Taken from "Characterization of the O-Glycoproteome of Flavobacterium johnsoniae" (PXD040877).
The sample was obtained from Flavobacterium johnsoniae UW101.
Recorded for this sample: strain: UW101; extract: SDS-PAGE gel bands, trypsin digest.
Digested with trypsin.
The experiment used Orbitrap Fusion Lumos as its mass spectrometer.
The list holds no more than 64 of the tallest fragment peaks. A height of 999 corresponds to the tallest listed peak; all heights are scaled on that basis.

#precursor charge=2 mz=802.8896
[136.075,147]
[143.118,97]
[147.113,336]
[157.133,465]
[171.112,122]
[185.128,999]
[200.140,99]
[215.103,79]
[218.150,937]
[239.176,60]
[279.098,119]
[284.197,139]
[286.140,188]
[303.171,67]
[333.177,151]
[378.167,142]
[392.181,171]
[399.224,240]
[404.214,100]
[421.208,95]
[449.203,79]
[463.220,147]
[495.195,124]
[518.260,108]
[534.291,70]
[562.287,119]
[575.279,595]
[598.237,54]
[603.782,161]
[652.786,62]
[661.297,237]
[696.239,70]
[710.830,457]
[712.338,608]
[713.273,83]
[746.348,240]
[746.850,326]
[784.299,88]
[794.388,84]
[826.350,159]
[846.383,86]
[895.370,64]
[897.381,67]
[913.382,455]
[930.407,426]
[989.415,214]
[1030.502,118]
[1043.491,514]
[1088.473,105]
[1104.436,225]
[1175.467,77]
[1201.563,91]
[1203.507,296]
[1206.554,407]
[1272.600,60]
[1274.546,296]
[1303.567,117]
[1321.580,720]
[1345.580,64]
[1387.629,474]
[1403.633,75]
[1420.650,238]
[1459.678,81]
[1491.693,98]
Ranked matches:
1. IAVDYLW[Dioxidation]HGNADAK: 90%
Modifications: dioxidation on W7
Molecular formula: C72H105N19O23
Calculated mass: 1603.7631 Da
Mass error: +1.0 ppm
Matched intensity: 81%
Backbone bonds with an ion: 13 of 13
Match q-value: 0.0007
Species: Flavobacterium johnsoniae
Order taken from the database: none
Fragment annotation: {"immonium Y": 136.075, "int(AV-CO)": 143.118, "y1": 147.113, "a2": 157.133, "int(AV)": 171.112, "b2": 185.128, "y2-H2O": 200.140, "int(VD)": 215.103, "y2": 218.150, "int(DY)": 279.098, "b3": 284.197, "int(AVD)": 286.140, "y3": 333.177, "int(VDY)": 378.167, "int(DYL)": 392.181, "b4": 399.224, "y4": 404.214, "int(AVDY)": 449.203, "y5": 518.260, "a5": 534.291, "b5": 562.287, "y6": 575.279, "y10^2": 603.782, "y11-NH3^2": 652.786, "y11^2": 661.297, "y12^2": 710.830, "y7": 712.338, "y13^2": 746.348, "y13^2 iso1": 746.850, "y8-NH3": 913.382, "y8": 930.407, "b8": 1030.502, "y9": 1043.491, "b10": 1201.563, "y10": 1206.554, "b11": 1272.600, "y11-H2O": 1303.567, "y11": 1321.580, "b12": 1387.629, "y12-NH3": 1403.633, "y12": 1420.650, "y13": 1491.693}